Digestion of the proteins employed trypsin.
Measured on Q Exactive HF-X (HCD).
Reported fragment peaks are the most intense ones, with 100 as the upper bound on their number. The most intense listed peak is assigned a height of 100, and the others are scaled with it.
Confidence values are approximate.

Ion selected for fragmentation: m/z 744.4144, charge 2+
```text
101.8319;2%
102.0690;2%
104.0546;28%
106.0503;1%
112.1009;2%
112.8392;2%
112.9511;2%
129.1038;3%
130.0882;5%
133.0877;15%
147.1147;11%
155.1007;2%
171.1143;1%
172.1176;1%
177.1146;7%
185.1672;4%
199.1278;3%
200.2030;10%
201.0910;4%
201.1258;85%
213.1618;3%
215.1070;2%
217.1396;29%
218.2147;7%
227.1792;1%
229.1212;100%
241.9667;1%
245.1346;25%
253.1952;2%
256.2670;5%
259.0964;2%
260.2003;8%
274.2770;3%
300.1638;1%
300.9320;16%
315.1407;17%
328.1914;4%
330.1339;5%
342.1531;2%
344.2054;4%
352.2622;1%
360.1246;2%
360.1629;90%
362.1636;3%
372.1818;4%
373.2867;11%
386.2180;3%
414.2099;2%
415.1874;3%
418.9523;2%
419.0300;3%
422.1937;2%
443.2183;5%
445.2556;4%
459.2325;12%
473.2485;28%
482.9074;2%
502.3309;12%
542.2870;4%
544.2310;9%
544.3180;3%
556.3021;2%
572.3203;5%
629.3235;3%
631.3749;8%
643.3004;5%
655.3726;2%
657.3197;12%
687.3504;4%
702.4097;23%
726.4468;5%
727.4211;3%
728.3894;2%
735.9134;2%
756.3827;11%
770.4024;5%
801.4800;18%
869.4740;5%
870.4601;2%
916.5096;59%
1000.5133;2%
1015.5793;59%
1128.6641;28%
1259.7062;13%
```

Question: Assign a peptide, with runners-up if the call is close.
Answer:
1. DIMLVDVAEELIK, firm

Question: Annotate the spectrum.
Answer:
| m/z | ion |
|---|---|
| 147.11 | y1 |
| 260.20 | y2 |
| 373.29 | y3 |
| 502.33 | y4 |
| 631.37 | y5 |
| 702.41 | y6 |
| 801.48 | y7 |
| 916.51 | y8 |
| 1015.58 | y9 |
| 1128.66 | y10 |
| 1259.71 | y11 |
| 229.12 | b2 |
| 360.16 | b3 |
| 473.25 | b4 |
| 572.32 | b5 |
| 687.35 | b6 |
| 129.10 | y1-H2O |
| 130.09 | y1-NH3 |
| 342.15 | b3-H2O |
| 201.13 | a2 |
| 445.26 | a4 |
| 171.11 | internal VA |
| 185.17 | internal LV-CO |
| 201.09 | internal AE |
| 213.16 | internal LV |
| 215.11 | internal VD |
| 217.14 | internal IM-CO |
| 227.18 | internal LI |
| 245.13 | internal IM |
| 259.10 | internal EE |
| 328.19 | internal LVD |
| 330.13 | internal AEE |
| 344.21 | internal MLV |
| 372.18 | internal EEL |
| 415.19 | internal DVAE |
| 443.22 | internal AEEL |
| 459.23 | internal MLVD |
| 104.05 | imm. M |

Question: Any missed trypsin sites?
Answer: None present.

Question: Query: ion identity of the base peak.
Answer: What appears at m/z 229.1212 is b2, namely the first 2 residues (DI), charge 1+.